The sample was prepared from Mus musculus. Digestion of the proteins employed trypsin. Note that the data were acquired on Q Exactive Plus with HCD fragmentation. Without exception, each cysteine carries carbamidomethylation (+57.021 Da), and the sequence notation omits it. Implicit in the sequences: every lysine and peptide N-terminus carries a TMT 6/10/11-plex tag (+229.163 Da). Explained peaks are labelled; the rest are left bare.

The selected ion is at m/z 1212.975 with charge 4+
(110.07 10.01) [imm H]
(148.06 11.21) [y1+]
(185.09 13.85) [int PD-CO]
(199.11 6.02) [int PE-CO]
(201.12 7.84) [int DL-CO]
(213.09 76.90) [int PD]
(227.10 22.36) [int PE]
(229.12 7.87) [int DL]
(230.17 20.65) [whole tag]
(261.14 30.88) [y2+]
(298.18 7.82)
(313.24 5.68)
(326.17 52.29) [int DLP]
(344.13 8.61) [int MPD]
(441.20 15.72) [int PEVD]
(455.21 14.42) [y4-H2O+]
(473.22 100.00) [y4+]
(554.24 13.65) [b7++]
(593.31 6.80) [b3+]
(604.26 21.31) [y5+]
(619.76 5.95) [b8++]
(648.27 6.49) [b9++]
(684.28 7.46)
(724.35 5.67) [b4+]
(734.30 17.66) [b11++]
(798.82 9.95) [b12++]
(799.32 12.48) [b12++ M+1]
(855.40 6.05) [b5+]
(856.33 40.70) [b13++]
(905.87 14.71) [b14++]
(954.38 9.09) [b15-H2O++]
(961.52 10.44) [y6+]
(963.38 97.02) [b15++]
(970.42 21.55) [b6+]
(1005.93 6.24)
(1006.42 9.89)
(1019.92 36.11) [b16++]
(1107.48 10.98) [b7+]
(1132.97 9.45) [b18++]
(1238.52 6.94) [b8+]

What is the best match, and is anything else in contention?
FSEMMDHMGGDEDVDLPEVDGADDDS[Phospho]QDS[Phospho]DDEKMPDLE
Conf.: almost certain, 99%

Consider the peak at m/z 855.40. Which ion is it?
m/z 855.40 is assigned as b5+, that is, the first 5 residues (FSEMM), charge 1+.

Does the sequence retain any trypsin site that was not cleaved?
1, after K33.

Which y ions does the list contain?
y1, y2, y4, y5 and y6.